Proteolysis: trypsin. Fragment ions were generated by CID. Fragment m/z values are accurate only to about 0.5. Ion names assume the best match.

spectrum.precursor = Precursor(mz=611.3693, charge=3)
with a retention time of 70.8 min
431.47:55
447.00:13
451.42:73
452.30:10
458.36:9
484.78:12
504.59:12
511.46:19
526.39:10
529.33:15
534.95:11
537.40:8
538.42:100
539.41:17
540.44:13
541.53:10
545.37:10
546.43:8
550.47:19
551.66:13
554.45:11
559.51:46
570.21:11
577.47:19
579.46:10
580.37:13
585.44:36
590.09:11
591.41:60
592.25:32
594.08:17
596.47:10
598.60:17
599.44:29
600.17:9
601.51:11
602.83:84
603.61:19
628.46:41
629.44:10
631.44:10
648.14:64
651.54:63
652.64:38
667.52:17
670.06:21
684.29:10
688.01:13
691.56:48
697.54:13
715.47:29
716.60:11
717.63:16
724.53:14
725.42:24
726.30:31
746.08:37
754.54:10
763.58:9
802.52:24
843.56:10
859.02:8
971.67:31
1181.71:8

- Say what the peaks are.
  451.42 y1 +K(tmtpro); 538.42 y2 +S; 651.54 y3 +L; 431.47 y5++ +PI; 559.51 y8++ +GAQ; 602.83 y9++ +S; 688.01 y11++ +AV; 458.36 b5; 529.33 b6 +A; 628.46 b7 +V; 715.47 b8 +S; 843.56 b10 +GA; 971.67 b11 +Q; 534.95 b12++ +P; 1181.71 b13 +I; 591.41 b13++; 648.14 b14++ +L; 691.56 b15++ +S; 754.54 b9-H2O; 452.30 y1 iso1; 539.41 y2 iso1; 629.44 b7 iso1; 716.60 b8 iso1

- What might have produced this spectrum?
  TLTAAAVSGAQPILSK(tmtpro), very high

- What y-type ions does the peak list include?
  y1, y2, y3, y5, y8, y9 and y11.

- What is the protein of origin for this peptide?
  Perilipin-3 (PLIN3, O60664), residues 69 to 84.

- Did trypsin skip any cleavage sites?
  No site was missed.